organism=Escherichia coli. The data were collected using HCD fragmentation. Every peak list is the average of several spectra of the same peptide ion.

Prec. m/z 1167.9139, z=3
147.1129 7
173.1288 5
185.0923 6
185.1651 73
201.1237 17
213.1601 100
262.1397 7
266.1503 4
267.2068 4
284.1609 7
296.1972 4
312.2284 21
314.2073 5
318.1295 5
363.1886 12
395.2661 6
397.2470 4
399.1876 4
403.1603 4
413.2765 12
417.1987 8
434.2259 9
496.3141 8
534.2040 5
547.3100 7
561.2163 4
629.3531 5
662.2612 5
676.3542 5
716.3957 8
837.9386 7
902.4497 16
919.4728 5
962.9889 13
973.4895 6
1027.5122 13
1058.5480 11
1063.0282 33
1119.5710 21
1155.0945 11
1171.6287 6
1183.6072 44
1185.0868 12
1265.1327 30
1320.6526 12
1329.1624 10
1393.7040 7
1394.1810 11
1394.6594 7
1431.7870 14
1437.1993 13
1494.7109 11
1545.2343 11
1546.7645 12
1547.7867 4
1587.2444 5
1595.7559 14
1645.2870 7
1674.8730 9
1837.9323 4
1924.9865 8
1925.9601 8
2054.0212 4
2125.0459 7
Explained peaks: y1 +K at 147.1129, y2 +D at 262.1397, y3 +T at 363.1886, y4 +A at 434.2259, y5 +L at 547.3100, y6 +E at 676.3542, y8 +PE at 902.4497, y9 +R at 1058.5480, y10 +L at 1171.6287, y12 +FL at 1431.7870, y15 +GAD at 1674.8730, y15^2 at 837.9386, y16 +Y at 1837.9323, y16^2 at 919.4728, y17 +S at 1924.9865, y17^2 at 962.9889, y18 +E at 2054.0212, y18^2 at 1027.5122, y19 +A at 2125.0459, y19^2 at 1063.0282, y20^2 +I at 1119.5710, y21^2 +A at 1155.0945, y22^2 +G at 1183.6072, y23^2 +Y at 1265.1327, y24^2 +Q at 1329.1624, y26^2 +SE at 1437.1993, y27^2 +D at 1494.7109, y28^2 +T at 1545.2343, y29^2 +T at 1595.7559, y30^2 +V at 1645.2870, b2 +VI at 213.1601, b3 +V at 312.2284, b4 +T at 413.2765, b6 +TD at 629.3531, b9 +SEQ at 973.4895, y4-17 at 417.1987, y24-17^2 at 1320.6526, y29-17^2 at 1587.2444, b4-18 at 395.2661, b5-18 at 496.3141, a2 at 185.1651, int. VT-28 at 173.1288, int. VT at 201.1237, int. IVT-18 at 296.1972, int. IVT at 314.2073, int. TTD at 318.1295, y17 13C at 1925.9601
Leading candidate: VIVTTDSEQYGAIAESYGADFLLRPEELATDK - secure
PTMs: none | Elemental formula: C155H241N37O55 | Monoisotopic mass: 3500.7199 Da | Bonds covered: 25 of 31